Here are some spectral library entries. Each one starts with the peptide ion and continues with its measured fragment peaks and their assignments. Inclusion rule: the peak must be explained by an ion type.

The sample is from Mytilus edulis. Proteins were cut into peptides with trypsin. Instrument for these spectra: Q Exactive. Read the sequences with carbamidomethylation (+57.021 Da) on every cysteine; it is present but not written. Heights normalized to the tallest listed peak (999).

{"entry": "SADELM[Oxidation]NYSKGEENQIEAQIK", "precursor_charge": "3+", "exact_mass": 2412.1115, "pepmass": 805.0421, "mz_values": [260.194, 274.102, 329.142, 388.254, 403.145, 442.228, 459.291, 588.335, 701.426, 818.911, 829.482, 917.450, 943.516, 949.434, 1258.634, 1473.737, 1566.649], "intensity_values": [316, 722, 158, 160, 420, 194, 532, 999, 617, 143, 197, 199, 410, 655, 937, 175, 156], "ann": ["y2", "b3", "internal EAQ", "y3", "b4", "internal QIEA", "y4", "y5", "y6", "y14^2", "y7", "y16-CH4SO^2", "y8", "y16^2", "y11", "y13", "b14-H2O"]}
Assignment confidence: confident

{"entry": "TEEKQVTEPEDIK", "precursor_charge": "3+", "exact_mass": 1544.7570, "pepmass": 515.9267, "mz_values": [129.102, 130.086, 147.112, 203.103, 213.087, 231.096, 260.196, 342.129, 375.223, 386.204, 427.216, 598.281, 601.317, 616.289, 712.352, 714.341], "intensity_values": [999, 317, 486, 559, 122, 343, 506, 846, 185, 75, 183, 156, 936, 251, 247, 787], "ann": ["y1-H2O", "y1-NH3", "y1", "a2", "b2-H2O", "b2", "y2", "b3-H2O", "y3", "internal EKQ", "internal VTEP", "b5-H2O", "y5", "b5", "y6-H2O", "y12-NH3^2"]}
Assignment confidence: confident